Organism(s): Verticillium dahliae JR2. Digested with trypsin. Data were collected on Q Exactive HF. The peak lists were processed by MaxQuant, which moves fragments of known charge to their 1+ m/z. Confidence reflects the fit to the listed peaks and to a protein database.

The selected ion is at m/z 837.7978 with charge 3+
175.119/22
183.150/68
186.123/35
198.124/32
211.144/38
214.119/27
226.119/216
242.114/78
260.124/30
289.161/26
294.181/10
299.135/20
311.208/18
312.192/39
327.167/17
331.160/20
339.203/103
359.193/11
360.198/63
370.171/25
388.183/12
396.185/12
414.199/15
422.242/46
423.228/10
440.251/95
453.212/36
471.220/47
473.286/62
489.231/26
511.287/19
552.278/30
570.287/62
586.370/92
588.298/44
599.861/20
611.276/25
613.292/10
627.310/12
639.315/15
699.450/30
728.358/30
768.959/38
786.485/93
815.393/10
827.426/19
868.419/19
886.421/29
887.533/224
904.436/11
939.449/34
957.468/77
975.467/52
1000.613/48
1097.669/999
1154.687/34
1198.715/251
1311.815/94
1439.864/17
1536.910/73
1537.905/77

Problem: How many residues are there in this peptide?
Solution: Length: 26 residues.

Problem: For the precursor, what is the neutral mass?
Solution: It is 2510.372 Da, since (m/z − 1.00728) × 3 gives that value.

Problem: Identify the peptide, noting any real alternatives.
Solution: STAATGVSASAAPQITPITSLLIANR
Confidence in the match: near certain, 99%

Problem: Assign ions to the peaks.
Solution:
1097.669 → y10
1198.715 → y11
887.533 → y8
226.119 → PQ internal
339.203 → PQI internal
440.251 → PQIT internal
786.485 → y7
586.370 → y5
242.114 → b3-H2O
1537.905 → y14 isotope
957.468 → b12-H2O
1536.910 → y14
183.150 → PI-CO internal
360.198 → y3
473.286 → y4
570.287 → b7-H2O
975.467 → b12
1000.613 → y9
471.220 → b6-H2O
588.298 → b7
312.192 → ITP internal
768.959 → y14^2
211.144 → PI internal
198.124 → PQ-CO internal
699.450 → y6
260.124 → b3
728.358 → b9-H2O
886.421 → b11-H2O
289.161 → y2
489.231 → b6
175.119 → y1
331.160 → b4
599.861 → y11^2
1439.864 → y13
327.167 → SAAP internal
414.199 → b5-H2O
904.436 → b11
294.181 → ITP-H2O internal
815.393 → b10-H2O